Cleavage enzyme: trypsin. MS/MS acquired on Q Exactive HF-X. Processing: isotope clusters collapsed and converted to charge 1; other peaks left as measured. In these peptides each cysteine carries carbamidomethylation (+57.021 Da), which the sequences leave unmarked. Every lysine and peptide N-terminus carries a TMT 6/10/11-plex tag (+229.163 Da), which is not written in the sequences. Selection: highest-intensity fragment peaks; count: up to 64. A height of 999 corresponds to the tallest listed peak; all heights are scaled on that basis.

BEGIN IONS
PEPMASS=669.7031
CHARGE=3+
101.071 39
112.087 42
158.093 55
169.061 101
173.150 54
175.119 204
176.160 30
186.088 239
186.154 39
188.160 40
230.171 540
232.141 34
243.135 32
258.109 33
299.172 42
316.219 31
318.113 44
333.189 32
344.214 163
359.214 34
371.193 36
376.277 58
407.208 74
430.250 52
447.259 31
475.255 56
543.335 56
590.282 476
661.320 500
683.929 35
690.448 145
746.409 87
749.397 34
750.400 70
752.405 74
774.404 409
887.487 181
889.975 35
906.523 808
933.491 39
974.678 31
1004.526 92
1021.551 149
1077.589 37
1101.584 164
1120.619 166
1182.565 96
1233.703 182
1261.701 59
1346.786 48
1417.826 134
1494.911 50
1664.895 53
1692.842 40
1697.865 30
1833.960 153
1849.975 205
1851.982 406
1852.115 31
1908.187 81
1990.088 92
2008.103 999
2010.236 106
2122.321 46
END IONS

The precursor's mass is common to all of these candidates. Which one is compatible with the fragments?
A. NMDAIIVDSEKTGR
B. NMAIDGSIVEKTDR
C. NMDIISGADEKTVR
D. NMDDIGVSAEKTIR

Answer: A
In terms of matched b and y ions, the counts are 17 for A, 5 for B, 5 for C and 5 for D.

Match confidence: secure
Marked peaks: 112.087 -> R-NH3 immonium | 158.093 -> y1-NH3 | 175.119 -> y1 | 230.171 -> cleaved tag | 232.141 -> y2 | 316.219 -> a1 | 318.113 -> int MDA | 333.189 -> y3 | 344.214 -> b1 | 447.259 -> a2 | 475.255 -> b2 | 590.282 -> b3 | 661.320 -> b4 | 690.448 -> y4 | 746.409 -> a5 | 774.404 -> b5 | 887.487 -> b6 | 906.523 -> y6 | 1004.526 -> y7-NH3 | 1021.551 -> y7 | 1101.584 -> b8 | 1120.619 -> y8 | 1233.703 -> y9 | 1346.786 -> y10 | 1417.826 -> y11